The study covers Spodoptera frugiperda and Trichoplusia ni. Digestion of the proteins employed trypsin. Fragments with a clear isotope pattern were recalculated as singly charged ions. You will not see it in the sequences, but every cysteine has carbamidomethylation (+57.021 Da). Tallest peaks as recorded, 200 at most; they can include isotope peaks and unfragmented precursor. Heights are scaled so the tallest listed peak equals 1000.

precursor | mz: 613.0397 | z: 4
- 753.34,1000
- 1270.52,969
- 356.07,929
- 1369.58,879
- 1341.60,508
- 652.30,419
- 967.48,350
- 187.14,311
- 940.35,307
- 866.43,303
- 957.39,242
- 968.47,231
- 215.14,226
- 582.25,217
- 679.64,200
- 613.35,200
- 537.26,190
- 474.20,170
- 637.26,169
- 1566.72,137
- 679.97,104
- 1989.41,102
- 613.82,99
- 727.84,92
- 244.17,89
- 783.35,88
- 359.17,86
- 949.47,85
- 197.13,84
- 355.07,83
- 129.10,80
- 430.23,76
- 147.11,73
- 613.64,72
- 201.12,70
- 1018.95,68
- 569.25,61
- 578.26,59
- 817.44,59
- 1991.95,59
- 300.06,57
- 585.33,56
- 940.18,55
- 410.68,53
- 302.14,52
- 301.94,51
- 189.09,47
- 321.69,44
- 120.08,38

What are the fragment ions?
y1 +K (147.11), y4 +ENF (537.26), y5 +D (652.30), y6 +T (753.34), y7 +L (866.43), y8 +T (967.48), b3 +RSN[Deamidated] (359.17), b4 +D (474.20), b5 +Y (637.26), b10 2+ (578.26), b11 +D (1270.52), b12 +V (1369.58), y1-H2O (129.10), y8-H2O (949.47), b10-H2O 2+ (569.25), b14-H2O 2+ (783.35), a12 (1341.60), IT-CO internal (187.14), TS internal (189.09), IT-H2O internal (197.13), IT internal (215.14), SDV internal (302.14), KSDV internal (430.23), imm. F (120.08)

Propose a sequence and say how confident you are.
- RSN[Deamidated]DYTSDKSDVITLTDENFK, almost certain

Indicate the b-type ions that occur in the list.
b3, b4, b5, b10, b11 and b12.

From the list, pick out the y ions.
y1, y4, y5, y6, y7 and y8.